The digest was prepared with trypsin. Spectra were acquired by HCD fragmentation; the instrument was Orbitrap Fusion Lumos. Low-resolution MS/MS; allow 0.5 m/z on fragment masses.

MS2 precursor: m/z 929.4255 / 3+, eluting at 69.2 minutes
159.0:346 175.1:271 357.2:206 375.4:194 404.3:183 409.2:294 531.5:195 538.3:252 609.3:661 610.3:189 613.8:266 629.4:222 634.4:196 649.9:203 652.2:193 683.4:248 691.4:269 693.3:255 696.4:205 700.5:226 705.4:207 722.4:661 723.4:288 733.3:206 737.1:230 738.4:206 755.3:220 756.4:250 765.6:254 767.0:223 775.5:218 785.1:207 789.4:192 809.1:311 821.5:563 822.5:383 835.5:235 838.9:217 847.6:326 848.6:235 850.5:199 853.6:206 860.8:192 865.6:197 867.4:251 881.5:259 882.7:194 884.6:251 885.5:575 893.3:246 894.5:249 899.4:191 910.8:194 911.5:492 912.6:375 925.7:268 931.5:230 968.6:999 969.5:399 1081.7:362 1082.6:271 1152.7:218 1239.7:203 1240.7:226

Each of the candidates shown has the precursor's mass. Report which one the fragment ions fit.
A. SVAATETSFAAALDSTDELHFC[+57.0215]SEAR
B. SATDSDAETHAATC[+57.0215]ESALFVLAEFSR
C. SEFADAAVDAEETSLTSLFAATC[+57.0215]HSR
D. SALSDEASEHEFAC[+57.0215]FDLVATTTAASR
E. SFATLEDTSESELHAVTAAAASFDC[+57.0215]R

B; SATDSDAETHAATC[+57.0215]ESALFVLAEFSR.

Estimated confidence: 0.99
Assignments:
175.1,y1
409.2,y3
538.3,y4
609.3,y5
722.4,y6
821.5,y7
968.6,y8
1081.7,y9
1152.7,y10
1239.7,y11
159.0,b2
853.6,b17²⁺
705.4,y6-NH3
357.2,b4-H2O
809.1,b16-H2O²⁺
610.3,y5 M+1
723.4,y6 M+1
822.5,y7 M+1
969.5,y8 M+1
1082.6,y9 M+1